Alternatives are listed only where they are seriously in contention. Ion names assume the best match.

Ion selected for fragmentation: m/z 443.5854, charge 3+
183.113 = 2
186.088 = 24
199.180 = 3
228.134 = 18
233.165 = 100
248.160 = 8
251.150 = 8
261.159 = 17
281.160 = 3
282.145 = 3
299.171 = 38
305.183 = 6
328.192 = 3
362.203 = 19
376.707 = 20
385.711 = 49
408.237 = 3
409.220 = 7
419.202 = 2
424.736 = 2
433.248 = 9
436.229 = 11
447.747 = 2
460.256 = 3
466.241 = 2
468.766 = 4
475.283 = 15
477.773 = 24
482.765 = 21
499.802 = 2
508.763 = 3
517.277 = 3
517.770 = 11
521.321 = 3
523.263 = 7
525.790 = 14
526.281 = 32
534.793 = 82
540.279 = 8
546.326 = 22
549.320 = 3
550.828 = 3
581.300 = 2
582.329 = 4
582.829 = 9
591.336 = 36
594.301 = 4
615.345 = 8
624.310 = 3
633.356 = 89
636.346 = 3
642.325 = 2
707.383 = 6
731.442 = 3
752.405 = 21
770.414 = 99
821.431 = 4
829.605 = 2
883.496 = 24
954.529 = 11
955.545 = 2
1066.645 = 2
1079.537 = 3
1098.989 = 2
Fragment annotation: 248.160 y2 +TK, 305.183 y3 +G, 362.203 y4 +G, 475.283 y5 +L, 546.326 y6 +A, 633.356 y7 +S, 770.414 y8 +H, 385.711 y8^2+, 883.496 y9 +L, 954.529 y10 +A, 477.773 y10^2+, 534.793 y11^2+ +N, 591.336 y12^2+ +L, 261.159 b2 +FL, 615.345 y7-H2O, 752.405 y8-H2O, 376.707 y8-H2O^2+, 433.248 y9-H2O^2+, 468.766 y10-H2O^2+, 525.790 y11-H2O^2+, 526.281 y11-NH3^2+, 582.329 y12-H2O^2+, 582.829 y12-NH3^2+, 233.165 a2, 186.088 internal NA, 228.134 internal LN, 251.150 internal LH, 299.171 internal LNA, 409.220 internal ALHS, 436.229 internal NALH
Call: FLNALHSALGGTK (99%)
Elemental formula: C60H97N17O17
Precursor mass error: +7.2 ppm
Bonds covered: 11 of 12
Protein: Ubiquitin carboxyl-terminal hydrolase 39 (USP39, Q53GS9)
Stretches of unproven order: T12-K13

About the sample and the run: The sample analysed here came from Homo sapiens. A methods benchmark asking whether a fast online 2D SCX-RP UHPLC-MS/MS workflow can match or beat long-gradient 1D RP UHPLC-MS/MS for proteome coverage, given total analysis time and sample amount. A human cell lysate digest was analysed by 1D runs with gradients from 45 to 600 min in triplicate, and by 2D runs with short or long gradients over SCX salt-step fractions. Conditions of this sample: run type: fraction series; material: cell lysate tryptic digest; method: 2D SCX-RP UHPLC-MS/MS, long gradients; fraction: SCX 100 mM salt step. The experiment used HCD for fragmentation.